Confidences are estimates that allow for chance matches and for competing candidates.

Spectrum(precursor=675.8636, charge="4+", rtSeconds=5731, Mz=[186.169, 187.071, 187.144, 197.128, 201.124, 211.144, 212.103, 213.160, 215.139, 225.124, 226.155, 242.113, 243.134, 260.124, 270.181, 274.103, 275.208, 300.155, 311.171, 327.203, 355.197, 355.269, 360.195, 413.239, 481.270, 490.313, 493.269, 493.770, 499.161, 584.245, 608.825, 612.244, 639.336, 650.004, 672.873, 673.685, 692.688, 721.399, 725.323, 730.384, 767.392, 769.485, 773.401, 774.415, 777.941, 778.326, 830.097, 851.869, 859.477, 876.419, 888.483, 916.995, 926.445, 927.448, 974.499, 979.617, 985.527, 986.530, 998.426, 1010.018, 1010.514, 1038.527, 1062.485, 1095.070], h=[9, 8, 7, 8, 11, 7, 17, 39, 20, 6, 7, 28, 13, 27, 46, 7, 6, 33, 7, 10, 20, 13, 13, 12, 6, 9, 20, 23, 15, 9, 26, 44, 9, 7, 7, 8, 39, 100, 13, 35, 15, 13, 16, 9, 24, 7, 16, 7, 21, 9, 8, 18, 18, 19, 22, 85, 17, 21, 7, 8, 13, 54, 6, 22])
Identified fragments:
  608.83 y(10)++
  672.87 y(11)++
  721.40 y(12)++
  481.27 y(12)+++
  777.94 y(13)++
  859.48 y(14)++
  917.00 y(15)++
  974.50 y(16)++
  650.00 y(16)+++
  1010.02 y(17)++
  673.69 y(17)+++
  1038.53 y(18)++
  692.69 y(18)+++
  1095.07 y(19)++
  730.38 y(19)+++
  773.40 y(20)+++
  830.10 y(22)+++
  213.16 b(2)+
  270.18 b(3)+
  187.07 internal-AD
  211.14 internal-LP
  215.14 internal-LE-CO
  225.12 internal-LE-H2O
  226.16 internal-PK
  243.13 internal-LE
  300.16 internal-GLE
  413.24 internal-LGLE
  1010.51 y(17)++ isotope
Candidate: VLGLELGADDYLPKPFNDRELVAR - 99%
Mods: none | Chemical formula: C122H194N32O37 | Calculated monoisotopic mass: 2699.4283 Da | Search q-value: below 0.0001 | Protein: Transcriptional regulatory protein CpxR (cpxR, P0AE89) | Measured neutral mass: 2699.425 Da | Residues the ladder does not order: V1-L2, P15-R24
Probable co-eluting peptide: LGPEEITADIPNVGEAALSK (3+, m/z 675.36): b(6)+ 639.34, y(9)+ 888.48, b(9)+ 926.45, y(10)+ 985.53

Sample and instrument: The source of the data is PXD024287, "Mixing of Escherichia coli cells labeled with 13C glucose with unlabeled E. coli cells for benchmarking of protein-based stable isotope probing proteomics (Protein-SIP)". The sample derives from Escherichia coli. Sample details: strain: K-12; material: cell pellet; medium: M9 minimal medium with glucose. Digested with trypsin. Acquisition details: instrument Q Exactive Plus, fragmentation HCD.